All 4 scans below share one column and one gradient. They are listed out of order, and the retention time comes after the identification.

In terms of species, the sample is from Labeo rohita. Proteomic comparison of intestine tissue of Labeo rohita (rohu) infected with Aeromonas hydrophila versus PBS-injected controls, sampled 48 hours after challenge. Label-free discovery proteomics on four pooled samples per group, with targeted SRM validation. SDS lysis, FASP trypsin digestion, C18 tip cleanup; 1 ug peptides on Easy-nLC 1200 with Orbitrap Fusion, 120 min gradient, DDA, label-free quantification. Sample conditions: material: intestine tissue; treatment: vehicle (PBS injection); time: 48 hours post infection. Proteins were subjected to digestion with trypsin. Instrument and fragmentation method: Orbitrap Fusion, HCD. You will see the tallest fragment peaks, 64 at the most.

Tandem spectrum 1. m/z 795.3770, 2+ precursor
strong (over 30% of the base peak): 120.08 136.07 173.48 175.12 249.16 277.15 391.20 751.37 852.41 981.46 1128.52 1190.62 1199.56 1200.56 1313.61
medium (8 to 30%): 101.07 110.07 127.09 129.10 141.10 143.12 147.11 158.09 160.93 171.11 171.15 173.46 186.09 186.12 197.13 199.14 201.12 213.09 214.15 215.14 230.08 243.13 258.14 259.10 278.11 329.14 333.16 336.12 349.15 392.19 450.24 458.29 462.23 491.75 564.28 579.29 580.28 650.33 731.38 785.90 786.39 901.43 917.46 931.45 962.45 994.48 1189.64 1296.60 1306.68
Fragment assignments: 175.12 y1, 450.24 y3, 579.29 y4, 650.33 y5, 751.37 y6, 852.41 y7, 981.46 y8, 1128.52 y9, 1199.56 y10, 1313.61 y11, 277.15 b2, 391.20 b3, 462.23 b4, 158.09 y1-NH3, 1296.60 y11-NH3, 249.16 a2, 186.09 internal NA, 278.11 internal YN, 329.14 internal AEQ, 333.16 internal NAF, 349.15 internal YNA, 101.07 imm(Q), 120.08 imm(F), 136.07 imm(Y), 1200.56 y10 iso1
Proposed sequence: IYNAFETTAEQFR
Certainty: 90%
RT: 69.8 min

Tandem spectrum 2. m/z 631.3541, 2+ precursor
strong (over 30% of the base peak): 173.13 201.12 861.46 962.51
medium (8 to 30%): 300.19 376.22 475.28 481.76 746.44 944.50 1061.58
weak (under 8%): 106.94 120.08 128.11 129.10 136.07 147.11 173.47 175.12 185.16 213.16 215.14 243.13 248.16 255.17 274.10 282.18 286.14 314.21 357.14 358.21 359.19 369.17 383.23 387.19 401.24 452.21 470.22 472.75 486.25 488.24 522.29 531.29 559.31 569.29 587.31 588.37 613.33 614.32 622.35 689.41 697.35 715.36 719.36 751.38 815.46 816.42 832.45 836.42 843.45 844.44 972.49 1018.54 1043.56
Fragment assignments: 147.11 y1, 248.16 y2, 376.22 y3, 475.28 y4, 588.37 y5, 689.41 y6, 746.44 y7, 861.46 y8, 962.51 y9, 481.76 y9++, 1061.58 y10, 531.29 y10++, 201.12 b2, 300.19 b3, 401.24 b4, 129.10 y1-H2O, 358.21 y3-H2O, 359.19 y3-NH3, 843.45 y8-H2O, 844.44 y8-NH3, 944.50 y9-H2O, 472.75 y9-H2O++, 1043.56 y10-H2O, 522.29 y10-H2O++, 282.18 b3-H2O, 383.23 b4-H2O, 173.13 a2, 622.35 p-H2O++, 185.16 internal LV-CO, 213.16 internal LV, 215.14 internal TL, 274.10 internal TN[Deamidated]G, 314.21 internal LVT, 387.19 internal N[Deamidated]GTL
Proposed sequence: SLVTN[Deamidated]GTLVQTK
Certainty: 99%
RT: 53.0 min

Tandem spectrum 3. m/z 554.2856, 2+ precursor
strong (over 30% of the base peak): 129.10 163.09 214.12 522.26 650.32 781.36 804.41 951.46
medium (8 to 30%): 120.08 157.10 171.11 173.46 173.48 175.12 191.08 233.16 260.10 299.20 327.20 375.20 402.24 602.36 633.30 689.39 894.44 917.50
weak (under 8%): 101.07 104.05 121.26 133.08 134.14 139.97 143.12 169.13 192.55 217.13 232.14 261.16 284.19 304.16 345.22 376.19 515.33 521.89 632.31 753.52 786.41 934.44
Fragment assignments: 175.12 y1, 304.16 y2, 375.20 y3, 522.26 y4, 650.32 y5, 781.36 y6, 894.44 y7, 951.46 y8, 157.10 b1, 214.12 b2, 327.20 b3, 632.31 y5-H2O, 633.30 y5-NH3, 934.44 y8-NH3, 129.10 a1, 299.20 a3, 143.12 internal GL-CO, 171.11 internal GL, 260.10 internal MQ, 101.07 imm(Q), 104.05 imm(M), 120.08 imm(F)
Proposed sequence: [Carbamyl]-IGLMQFAER
Certainty: 85%
RT: 95.3 min

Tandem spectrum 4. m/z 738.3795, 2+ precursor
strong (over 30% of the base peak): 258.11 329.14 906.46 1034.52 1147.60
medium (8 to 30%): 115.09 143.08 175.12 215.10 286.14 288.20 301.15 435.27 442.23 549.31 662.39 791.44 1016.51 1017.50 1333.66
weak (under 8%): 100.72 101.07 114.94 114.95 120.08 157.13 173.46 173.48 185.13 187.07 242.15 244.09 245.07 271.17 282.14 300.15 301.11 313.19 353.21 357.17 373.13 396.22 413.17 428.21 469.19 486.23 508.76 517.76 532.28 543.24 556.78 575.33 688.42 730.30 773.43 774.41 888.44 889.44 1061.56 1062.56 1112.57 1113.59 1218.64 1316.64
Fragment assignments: 175.12 y1, 288.20 y2, 435.27 y3, 549.31 y4, 662.39 y5, 791.44 y6, 396.22 y6++, 906.46 y7, 1034.52 y8, 517.76 y8++, 1147.60 y9, 1218.64 y10, 1333.66 y11, 143.08 b1, 258.11 b2, 329.14 b3, 442.23 b4, 271.17 y2-NH3, 532.28 y4-NH3, 773.43 y6-H2O, 774.41 y6-NH3, 889.44 y7-NH3, 1016.51 y8-H2O, 1017.50 y8-NH3, 508.76 y8-H2O++, 1316.64 y11-NH3, 115.09 a1, 301.15 a3, 157.13 internal AL-CO, 185.13 internal AL, 187.07 internal DA, 242.15 internal LQ, 244.09 internal QD, 245.07 internal DE, 300.15 internal DAL, 313.19 internal ALQ, 357.17 internal LQD, 373.13 internal QDE, 428.21 internal DALQ, 101.07 imm(Q), 120.08 imm(F)
Proposed sequence: [Carbamyl]-VDALQDEINFLR
Certainty: 90%
RT: 100.2 min